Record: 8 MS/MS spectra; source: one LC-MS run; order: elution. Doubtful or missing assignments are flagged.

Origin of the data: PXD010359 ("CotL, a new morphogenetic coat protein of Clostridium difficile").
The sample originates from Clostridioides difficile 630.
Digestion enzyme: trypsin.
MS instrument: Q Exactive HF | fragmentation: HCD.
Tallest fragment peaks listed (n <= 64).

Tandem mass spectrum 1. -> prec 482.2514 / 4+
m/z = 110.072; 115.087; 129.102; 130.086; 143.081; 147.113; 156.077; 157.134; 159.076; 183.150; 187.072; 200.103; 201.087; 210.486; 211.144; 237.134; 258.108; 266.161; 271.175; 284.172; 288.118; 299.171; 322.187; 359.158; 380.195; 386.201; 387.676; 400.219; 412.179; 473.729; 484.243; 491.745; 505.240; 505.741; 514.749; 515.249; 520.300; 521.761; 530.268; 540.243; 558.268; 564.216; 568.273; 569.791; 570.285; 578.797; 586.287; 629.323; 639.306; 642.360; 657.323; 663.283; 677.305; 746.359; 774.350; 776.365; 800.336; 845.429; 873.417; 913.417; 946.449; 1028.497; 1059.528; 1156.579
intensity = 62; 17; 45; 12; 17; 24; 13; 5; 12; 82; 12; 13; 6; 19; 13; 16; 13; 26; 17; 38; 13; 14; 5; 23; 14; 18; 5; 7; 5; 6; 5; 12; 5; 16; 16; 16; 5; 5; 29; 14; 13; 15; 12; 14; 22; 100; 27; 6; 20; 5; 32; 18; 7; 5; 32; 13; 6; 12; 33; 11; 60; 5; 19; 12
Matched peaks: immonium H (110.072), a2 (115.087), y1-H2O (129.102), y1-NH3 (130.086), b2 (143.081), y1 (147.113), TG internal (159.076), IP-CO internal (183.150), GE internal (187.072), b3 (200.103), EA internal (201.087), IP internal (211.144), HV internal (237.134), GEA internal (258.108), y2-H2O (266.161), a4 (271.175), y2 (284.172), TGE internal (288.118), b4 (299.171), TGEA internal (359.158), y11+++ (386.201), b5 (400.219), y9++ (473.729), y4 (520.300), y10-NH3++ (521.761), y10++ (530.268), b7-H2O (568.273), y11-H2O++ (569.791), y11-NH3++ (570.285), y11++ (578.797), b7 (586.287), a8 (629.323), b8-H2O (639.306), b8 (657.323), y9 (946.449), y10 (1059.528), y11 (1156.579)
Hits:
#1 AAGVTGEAIPIN[-17.0265]GGTNHVHK	outside chance
#2 AAGVTGEAIPINGGTN[-17.0265]HVHK	outside chance
Positional isomers that this scan does not fully resolve.
Observed mass: 1924.976 Da

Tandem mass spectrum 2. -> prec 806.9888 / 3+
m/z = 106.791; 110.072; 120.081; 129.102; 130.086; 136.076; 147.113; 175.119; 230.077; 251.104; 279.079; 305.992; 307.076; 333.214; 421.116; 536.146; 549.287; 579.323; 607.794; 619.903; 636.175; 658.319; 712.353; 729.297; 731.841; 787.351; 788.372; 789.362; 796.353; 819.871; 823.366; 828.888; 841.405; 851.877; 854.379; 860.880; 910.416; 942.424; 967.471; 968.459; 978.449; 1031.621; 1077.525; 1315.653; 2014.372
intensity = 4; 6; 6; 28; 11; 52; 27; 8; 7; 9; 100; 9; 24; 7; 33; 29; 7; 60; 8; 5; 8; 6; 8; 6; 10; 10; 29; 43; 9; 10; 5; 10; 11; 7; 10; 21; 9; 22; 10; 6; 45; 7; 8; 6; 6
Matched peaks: immonium H (110.072), y1-H2O (129.102), y1-NH3 (130.086), immonium Y (136.076), y1 (147.113), ND internal (230.077), YS internal (251.104), a2 (279.079), b2 (307.076), y3 (333.214), b3 (421.116), b4 (536.146), y5 (549.287), y10++ (607.794), y11++ (658.319), y6 (712.353), y12++ (731.841), y13-H2O++ (787.351), y13++ (796.353), y7 (841.405), y14-H2O++ (851.877), y14++ (860.880), y15-CH4SO++ (910.416), y15++ (942.424), y8 (978.449), y9 (1077.525)
Hits:
#1 C[+39.9949]YNDYEEM[+15.9949]THVHEYSESVK	favoured
Observed mass: 2417.945 Da

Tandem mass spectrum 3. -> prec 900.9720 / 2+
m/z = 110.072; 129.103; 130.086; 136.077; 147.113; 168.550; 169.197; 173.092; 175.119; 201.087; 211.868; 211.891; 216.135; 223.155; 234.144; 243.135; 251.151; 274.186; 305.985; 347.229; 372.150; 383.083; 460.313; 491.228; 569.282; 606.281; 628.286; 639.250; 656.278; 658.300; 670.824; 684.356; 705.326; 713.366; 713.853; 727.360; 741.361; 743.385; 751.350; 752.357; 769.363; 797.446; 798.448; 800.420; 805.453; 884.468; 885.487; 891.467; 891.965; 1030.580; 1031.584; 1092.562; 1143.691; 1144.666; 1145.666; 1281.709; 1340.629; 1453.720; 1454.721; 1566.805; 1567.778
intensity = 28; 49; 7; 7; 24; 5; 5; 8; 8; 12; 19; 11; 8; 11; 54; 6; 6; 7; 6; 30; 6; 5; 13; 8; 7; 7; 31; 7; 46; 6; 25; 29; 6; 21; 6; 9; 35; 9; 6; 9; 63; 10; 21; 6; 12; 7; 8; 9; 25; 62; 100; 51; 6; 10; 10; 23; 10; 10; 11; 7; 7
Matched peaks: immonium H (110.072), y1-H2O (129.103), y1-NH3 (130.086), y1 (147.113), a2 (173.092), b2 (201.087), y2-H2O (216.135), y2 (234.144), y3 (347.229), b4 (372.150), y4 (460.313), a6 (628.286), b6-NH3 (639.250), b6 (656.278), PSKEEI internal (684.356), b7-H2O (751.350), b7-H2O M+1 (752.357), b7 (769.363), y9 (1030.580), y9 M+1 (1031.584)
Hits:
#1 AENGFHLPSKEEILSK with an M+2 precursor	secure
Molecular formula: C80H127N21O26
Observed mass: 1799.929 Da (M+2 peak)
Stretches of unproven order: A1-E2, N3-G4, F5-H6, P8-E12

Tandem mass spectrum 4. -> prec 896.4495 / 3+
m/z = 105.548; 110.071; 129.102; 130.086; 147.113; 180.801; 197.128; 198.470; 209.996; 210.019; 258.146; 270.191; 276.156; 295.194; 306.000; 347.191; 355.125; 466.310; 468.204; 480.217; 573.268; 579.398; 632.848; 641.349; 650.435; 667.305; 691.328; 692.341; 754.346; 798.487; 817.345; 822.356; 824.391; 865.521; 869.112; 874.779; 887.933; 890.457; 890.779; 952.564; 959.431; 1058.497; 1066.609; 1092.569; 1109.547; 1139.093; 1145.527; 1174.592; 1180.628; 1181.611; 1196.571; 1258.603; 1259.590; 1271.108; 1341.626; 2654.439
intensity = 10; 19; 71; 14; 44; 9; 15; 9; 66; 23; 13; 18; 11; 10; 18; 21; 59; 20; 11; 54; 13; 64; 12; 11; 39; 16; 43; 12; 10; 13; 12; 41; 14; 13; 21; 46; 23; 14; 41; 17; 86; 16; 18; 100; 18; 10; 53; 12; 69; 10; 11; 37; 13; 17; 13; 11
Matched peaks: immonium H (110.071), y1-H2O (129.102), y1-NH3 (130.086), y1 (147.113), PV internal (197.128), y2-H2O (258.146), b2 (270.191), y2 (276.156), y3 (347.191), b4 (466.310), y8++ (480.217), y10++ (573.268), b5 (579.398), b13-NH3++ (632.848), b13++ (641.349), b6 (650.435), y6 (691.328), y7 (822.356), b9 (865.521), parent-CH4SO+++ (874.779), b10 (952.564), y8 (959.431), y9 (1058.497), b11 (1066.609), y10 (1145.527), b12 (1180.628), y11 (1258.603)
Hits:
#1 RIPVIAGTGSNNTM[+15.9949]LSVHMSQEAEK with an M+1 precursor	secure
Molecular formula: C111H188N34O39S2
Observed mass: 2686.327 Da (M+1 peak)
Stretches of unproven order: R1-I2, P3-V4, G7-G9, S20-E22

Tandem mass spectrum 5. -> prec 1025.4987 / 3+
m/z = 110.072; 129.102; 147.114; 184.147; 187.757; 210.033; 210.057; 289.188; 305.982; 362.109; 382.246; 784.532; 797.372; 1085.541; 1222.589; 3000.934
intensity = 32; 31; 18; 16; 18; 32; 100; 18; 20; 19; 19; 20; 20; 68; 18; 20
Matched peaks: immonium H (110.072), y1-H2O (129.102), y1 (147.114), y3 (289.188), b14-NH3++ (797.372), y10 (1085.541), y11 (1222.589)
Hits:
#1 KDNISDDVNM[+15.9949]VVYTAAVHPDNEELVAAK with an M+1 precursor	uncertain
Observed mass: 3073.474 Da (M+1 peak)

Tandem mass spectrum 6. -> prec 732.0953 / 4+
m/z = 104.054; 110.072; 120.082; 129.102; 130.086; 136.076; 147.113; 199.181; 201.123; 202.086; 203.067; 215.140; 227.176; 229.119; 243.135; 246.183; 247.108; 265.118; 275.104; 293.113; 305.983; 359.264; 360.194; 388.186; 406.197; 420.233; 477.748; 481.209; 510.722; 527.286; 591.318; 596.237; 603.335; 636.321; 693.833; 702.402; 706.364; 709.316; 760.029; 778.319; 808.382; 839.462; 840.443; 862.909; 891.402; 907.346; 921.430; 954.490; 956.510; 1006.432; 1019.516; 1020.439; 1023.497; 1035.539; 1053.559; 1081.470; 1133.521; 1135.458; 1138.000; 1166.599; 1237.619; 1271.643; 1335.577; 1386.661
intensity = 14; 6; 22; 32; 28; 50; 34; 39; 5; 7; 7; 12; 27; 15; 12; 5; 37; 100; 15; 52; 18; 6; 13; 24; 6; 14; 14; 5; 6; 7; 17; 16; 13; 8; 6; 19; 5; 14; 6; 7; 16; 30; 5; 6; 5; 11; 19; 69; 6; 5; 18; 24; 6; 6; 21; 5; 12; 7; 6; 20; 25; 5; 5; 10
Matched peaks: immonium M (104.054), immonium H (110.072), y1-H2O (129.102), y1-NH3 (130.086), immonium Y (136.076), y1 (147.113), IL-CO internal (199.181), ID-CO internal (201.123), DS internal (203.067), LE-CO internal (215.140), IL internal (227.176), ID internal (229.119), LE internal (243.135), y2 (246.183), a2 (265.118), b2-H2O (275.104), b2 (293.113), y3 (359.264), b3-H2O (388.186), b3 (406.197), y7++ (420.233), y8++ (477.748), y9++ (527.286), y5 (603.335), y11++ (636.321), y12++ (693.833), y6 (702.402), y7 (839.462), y8 (954.490), y9-H2O (1035.539), y9 (1053.559), y10-H2O (1166.599), y12 (1386.661)
Hits:
#1 EYILEDDRYNNIDSMVN[+0.9840]HVEDLVK with an M+1 precursor	probable
Molecular formula: C126H194N32O46S
Observed mass: 2924.352 Da (M+1 peak)
Stretches of unproven order: E1-Y2, L4-I12, S14-M15, E20-D21

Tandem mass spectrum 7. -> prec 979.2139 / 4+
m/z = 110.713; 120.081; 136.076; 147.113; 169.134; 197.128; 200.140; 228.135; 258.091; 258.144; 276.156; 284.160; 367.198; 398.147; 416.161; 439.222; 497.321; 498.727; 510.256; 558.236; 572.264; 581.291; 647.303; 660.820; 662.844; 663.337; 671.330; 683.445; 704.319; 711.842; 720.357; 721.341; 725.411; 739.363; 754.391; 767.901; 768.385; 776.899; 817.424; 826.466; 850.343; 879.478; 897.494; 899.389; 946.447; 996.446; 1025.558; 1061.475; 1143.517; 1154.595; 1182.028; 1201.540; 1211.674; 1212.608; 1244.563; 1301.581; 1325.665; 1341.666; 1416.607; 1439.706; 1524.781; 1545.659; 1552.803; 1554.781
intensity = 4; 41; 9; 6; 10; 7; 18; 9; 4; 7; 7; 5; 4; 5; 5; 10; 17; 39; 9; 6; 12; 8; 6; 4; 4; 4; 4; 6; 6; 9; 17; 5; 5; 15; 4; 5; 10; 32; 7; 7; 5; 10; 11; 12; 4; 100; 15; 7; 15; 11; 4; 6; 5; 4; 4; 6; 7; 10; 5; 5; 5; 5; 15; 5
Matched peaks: immonium F (120.081), immonium Y (136.076), y1 (147.113), PV-CO internal (169.134), PV internal (197.128), a2 (200.140), b2 (228.135), PC[+57.0215] internal (258.091), y2-H2O (258.144), y2 (276.156), PVS internal (284.160), PC[+57.0215]GT internal (416.161), y3 (439.222), b4 (497.321), y9++ (498.727), y4 (510.256), PC[+57.0215]GTAA internal (558.236), y10++ (572.264), y5 (581.291), PVSTFN[+0.9840] internal (647.303), b12++ (663.337), b13-NH3++ (711.842), b13++ (720.357), b6 (725.411), y7 (739.363), b14-H2O++ (767.901), b14-NH3++ (768.385), b14++ (776.899), b7 (826.466), b8-H2O (879.478), b8 (897.494), y8 (899.389), y9 (996.446), b9 (1025.558), y10 (1143.517), b10 (1154.595), y11 (1244.563), y12 (1301.581), b12 (1325.665), y13 (1416.607), b13 (1439.706), y14 (1545.659), b14 (1552.803)
Hits:
#1 NILRPMTAQEGNNLPVSTFN[+0.9840]GIEDGTFPC[+57.0215]GTAAYEK	probable
Molecular formula: C169H261N45O58S2
Error: -0.9 ppm
Observed mass: 3912.826 Da
Stretches of unproven order: N1-I2, L3-R4, P5-M6, G11-N12, P15-I22, G30-T31

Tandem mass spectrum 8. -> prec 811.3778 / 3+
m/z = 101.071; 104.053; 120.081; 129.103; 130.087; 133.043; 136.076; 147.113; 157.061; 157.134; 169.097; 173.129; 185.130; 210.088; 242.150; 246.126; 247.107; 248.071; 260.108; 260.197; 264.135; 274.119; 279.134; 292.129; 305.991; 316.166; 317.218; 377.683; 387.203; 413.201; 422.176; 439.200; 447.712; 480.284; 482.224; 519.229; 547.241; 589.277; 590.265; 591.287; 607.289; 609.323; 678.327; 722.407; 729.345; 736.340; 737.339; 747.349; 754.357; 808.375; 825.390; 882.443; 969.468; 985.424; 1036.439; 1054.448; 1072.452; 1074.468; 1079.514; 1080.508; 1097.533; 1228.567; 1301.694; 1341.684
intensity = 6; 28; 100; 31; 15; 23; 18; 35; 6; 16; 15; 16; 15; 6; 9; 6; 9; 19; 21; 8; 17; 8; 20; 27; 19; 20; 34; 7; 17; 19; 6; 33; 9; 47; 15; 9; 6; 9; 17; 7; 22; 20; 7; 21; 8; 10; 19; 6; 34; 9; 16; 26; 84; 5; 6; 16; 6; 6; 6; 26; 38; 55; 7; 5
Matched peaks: a1 (101.071), immonium M (104.053), immonium F (120.081), y1-H2O (129.103), y1-NH3 (130.087), immonium C(cam) (133.043), immonium Y (136.076), y1 (147.113), PA internal (169.097), C[+57.0215]S internal (248.071), y2 (260.197), a2 (264.135), b2-H2O (274.119), b2 (292.129), FPA internal (316.166), y3 (317.218), PAFA internal (387.203), b3-NH3 (422.176), b3 (439.200), y4 (480.284), b4-NH3 (519.229), b5-H2O (589.277), b5-NH3 (590.265), b5 (607.289), y5 (609.323), y6 (722.407), b6-H2O (736.340), b6-NH3 (737.339), b6 (754.357), b7-NH3 (808.375), b7 (825.390), y7 (882.443), y8 (969.468), b8 (985.424), b9-H2O (1054.448), b9 (1072.452), y9-H2O (1079.514), y9-NH3 (1080.508), y9 (1097.533)
Hits:
#1 QYFPAFAC[+57.0215]SIM[+15.9949]QSC[+57.0215]LEYGLK with an M+3 precursor	secure
Molecular formula: C109H161N25O32S3
Observed mass: 2431.112 Da (M+3 peak)
Stretches of unproven order: Q1-Y2, P4-A5, I10-M11